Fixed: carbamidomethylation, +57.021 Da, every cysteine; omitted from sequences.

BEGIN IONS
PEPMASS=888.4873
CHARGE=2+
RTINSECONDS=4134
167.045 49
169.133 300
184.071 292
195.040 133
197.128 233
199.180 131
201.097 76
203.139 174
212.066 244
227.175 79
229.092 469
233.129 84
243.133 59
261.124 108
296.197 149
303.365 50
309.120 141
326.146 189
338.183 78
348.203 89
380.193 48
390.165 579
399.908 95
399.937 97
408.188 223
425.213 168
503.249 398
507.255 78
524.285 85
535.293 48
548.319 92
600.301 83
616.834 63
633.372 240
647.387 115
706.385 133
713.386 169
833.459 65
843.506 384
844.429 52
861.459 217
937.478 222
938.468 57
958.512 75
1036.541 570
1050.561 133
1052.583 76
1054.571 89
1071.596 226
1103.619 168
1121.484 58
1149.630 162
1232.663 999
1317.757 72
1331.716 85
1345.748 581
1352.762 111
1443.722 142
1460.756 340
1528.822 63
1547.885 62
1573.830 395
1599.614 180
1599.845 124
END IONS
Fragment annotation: 203.139 is y2+ +IA | 1052.583 is y9+ | 1547.885 is y14+ | 229.092 is b2+ +NN | 326.146 is b3+ +P | 425.213 is b4+ +V | 524.285 is b5+ +V | 861.459 is b8+ +TVH | 958.512 is b9+ +P | 1071.596 is b10+ +L | 1331.716 is b12+ +PY | 1460.756 is b13+ +E | 1573.830 is b14+ +L | 212.066 is b2-NH3+ | 309.120 is b3-NH3+ | 408.188 is b4-NH3+ | 507.255 is b5-NH3+ | 706.385 is b7-H2O+ | 844.429 is b8-NH3+ | 1054.571 is b10-NH3+ | 1443.722 is b13-NH3+ | 201.097 is a2+ | 833.459 is a8+ | 296.197 is internal-PVV | 338.183 is internal-TVH | 348.203 is internal-HPL | 390.165 is internal-PYE | 503.249 is internal-LPYE | 600.301 is internal-PLPYE | 633.372 is internal-PVVTVH | 713.386 is internal-PLPYEL
Proposed sequence: NNPVVTVHPLPYELIA
Confidence: 0.99
PTMs: none
Calculated monoisotopic mass: 1774.9618 Da
Intensity explained: 48%
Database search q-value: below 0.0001
Precursor neutral mass: 1774.960 Da
Residues the ladder does not order: T6-V7, P11-Y12, I15-A16

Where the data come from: The biological source of the sample is Schistosoma mansoni. Dissected worm fragments were sonicated, denatured with RapiGest, reduced, alkylated and trypsin-digested; 700 ng of peptides per run were separated over a 90 min gradient on a Q Exactive HF in positive mode with Top16 DDA. Digestion was done with trypsin. The experiment used Q Exactive HF as its mass spectrometer.